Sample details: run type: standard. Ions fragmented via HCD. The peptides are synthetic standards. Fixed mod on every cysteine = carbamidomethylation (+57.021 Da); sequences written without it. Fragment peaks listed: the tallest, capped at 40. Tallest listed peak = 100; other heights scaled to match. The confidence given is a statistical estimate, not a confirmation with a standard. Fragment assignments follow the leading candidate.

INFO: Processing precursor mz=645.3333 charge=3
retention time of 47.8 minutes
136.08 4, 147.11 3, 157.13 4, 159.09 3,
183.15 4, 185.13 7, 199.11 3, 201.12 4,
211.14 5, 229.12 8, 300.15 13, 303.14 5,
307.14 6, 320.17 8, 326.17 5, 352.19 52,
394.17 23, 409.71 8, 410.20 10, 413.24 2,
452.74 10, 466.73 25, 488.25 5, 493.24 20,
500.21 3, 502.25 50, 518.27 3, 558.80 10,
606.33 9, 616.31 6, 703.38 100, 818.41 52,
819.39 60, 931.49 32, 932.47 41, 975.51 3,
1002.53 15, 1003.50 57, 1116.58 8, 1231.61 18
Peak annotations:
m/z 136.08: Imm-Y
m/z 147.11: y1
m/z 157.13: int. LA-CO
m/z 159.09: Imm-W
m/z 183.15: int. PL-CO
m/z 185.13: int. LA
m/z 199.11: int. PT
m/z 201.12: int. DL-CO
m/z 211.14: int. PL
m/z 229.12: int. DL
m/z 300.15: int. DLA
m/z 303.14: b2-NH3
m/z 307.14: y2
m/z 320.17: b2
m/z 326.17: int. LDP
m/z 352.19: y6²⁺
m/z 394.17: y3
m/z 409.71: y7²⁺
m/z 410.20: b6²⁺
m/z 413.24: int. DLAL
m/z 466.73: b7²⁺
m/z 493.24: y4
m/z 502.25: b8²⁺
m/z 518.27: b4
m/z 558.80: b9²⁺
m/z 606.33: y5
m/z 616.31: b10²⁺
m/z 703.38: y6
m/z 818.41: y7
m/z 819.39: b6
m/z 931.49: y8
m/z 975.51: a8
m/z 1002.53: y9
m/z 1003.50: b8
m/z 1116.58: b9
m/z 1231.61: b10
Best match: YRPTWDLALDPLVSCK
Conf.: 0.99
Mods: only the fixed ones
Molecular formula: C88H136N22O25S
Intensity explained: 92%